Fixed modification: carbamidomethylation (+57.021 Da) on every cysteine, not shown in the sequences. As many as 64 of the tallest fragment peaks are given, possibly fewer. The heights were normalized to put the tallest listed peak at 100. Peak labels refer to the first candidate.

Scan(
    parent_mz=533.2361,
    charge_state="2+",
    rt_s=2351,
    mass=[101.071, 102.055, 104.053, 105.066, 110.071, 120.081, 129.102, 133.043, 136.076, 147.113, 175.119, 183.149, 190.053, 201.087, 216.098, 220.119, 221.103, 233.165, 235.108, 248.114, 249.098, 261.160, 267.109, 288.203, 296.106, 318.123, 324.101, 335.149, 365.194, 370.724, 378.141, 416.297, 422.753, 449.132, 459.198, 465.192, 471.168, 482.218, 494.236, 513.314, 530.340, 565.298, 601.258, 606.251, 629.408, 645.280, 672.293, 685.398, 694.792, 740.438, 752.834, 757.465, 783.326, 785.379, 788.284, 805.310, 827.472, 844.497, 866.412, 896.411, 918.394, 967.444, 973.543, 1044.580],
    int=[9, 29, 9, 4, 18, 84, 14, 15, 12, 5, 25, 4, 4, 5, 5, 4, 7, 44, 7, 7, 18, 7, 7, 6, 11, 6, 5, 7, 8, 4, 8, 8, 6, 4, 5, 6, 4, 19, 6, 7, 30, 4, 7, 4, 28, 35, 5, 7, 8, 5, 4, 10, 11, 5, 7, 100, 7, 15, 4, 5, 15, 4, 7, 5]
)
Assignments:
y(1) +R: 175.119
y(2) +C: 335.149
y(3) +F: 482.218
y(4) +Y: 645.280
y(5) +C: 805.310
y(6) +L: 918.394
b(2) +FL: 261.160
y(2)-NH3: 318.123
y(3)-NH3: 465.192
y(5)-NH3: 788.284
a(2): 233.165
internal CY-CO: 296.106
internal CY: 324.101
internal CYF: 471.168
F immonium: 120.081
C(cam) immonium: 133.043
Y immonium: 136.076
Candidates:
  FLCYFCR, 99%
Mods: only the fixed ones
Calculated monoisotopic mass: 1064.4572 Da
Precursor error: +0.4 ppm
Bond coverage: 6 of 6
Measured neutral mass: 1064.458 Da

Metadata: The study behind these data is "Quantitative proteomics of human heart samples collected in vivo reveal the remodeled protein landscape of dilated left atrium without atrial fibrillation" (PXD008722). Organism of origin: Homo sapiens. Sample details: material: right atrium biopsy; clinical group: mitral valve regurgitation; fraction: 7. Peptides were produced with trypsin as the protease. The instrument in this experiment was Q Exactive; ions were fragmented by HCD.